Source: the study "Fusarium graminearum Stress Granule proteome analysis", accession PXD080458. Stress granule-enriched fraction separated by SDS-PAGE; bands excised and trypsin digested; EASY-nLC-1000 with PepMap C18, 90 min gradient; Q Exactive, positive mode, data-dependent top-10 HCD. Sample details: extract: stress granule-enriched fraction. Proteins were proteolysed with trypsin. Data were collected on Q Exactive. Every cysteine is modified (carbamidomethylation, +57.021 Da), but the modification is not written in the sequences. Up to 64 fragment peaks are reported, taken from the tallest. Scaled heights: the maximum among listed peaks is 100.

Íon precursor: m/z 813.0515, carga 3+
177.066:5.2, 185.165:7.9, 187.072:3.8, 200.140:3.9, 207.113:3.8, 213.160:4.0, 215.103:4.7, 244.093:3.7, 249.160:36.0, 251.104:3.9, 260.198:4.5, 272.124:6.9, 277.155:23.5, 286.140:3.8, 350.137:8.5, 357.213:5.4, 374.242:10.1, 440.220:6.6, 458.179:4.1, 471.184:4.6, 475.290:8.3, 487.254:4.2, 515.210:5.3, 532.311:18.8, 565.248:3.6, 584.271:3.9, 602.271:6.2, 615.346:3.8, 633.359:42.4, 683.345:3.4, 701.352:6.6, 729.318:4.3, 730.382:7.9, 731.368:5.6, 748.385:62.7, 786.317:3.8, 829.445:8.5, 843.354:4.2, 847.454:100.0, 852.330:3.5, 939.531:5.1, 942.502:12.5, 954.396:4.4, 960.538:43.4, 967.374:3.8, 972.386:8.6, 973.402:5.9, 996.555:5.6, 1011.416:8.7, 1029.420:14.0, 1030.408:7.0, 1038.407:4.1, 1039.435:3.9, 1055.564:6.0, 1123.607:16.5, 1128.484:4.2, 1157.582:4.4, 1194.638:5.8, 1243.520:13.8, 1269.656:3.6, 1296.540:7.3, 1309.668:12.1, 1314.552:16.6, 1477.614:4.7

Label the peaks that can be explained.
185.165	int IV-CO
187.072	int GE
213.160	int IV
215.103	int VD
244.093	int GGE
249.160	a2
251.104	int YS
260.198	y2
272.124	int GVD
277.155	b2
286.140	int EGV
350.137	int DAY
357.213	y3-NH3
374.242	y3
440.220	b3
475.290	y4
532.311	y5
615.346	y6-H2O
633.359	y6
729.318	b6
730.382	y7-H2O
748.385	y7
829.445	y8-H2O
843.354	b8
847.454	y8
954.396	b9-H2O
960.538	y9
1011.416	b10-H2O
1029.420	b10
1123.607	y10
1128.484	b11
1194.638	y11
1243.520	b12
1296.540	b13-H2O
1309.668	y12
1314.552	b13
1477.614	b14

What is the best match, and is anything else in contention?
YLYSSDGGEGVDAYIVDTGTNIK 0.99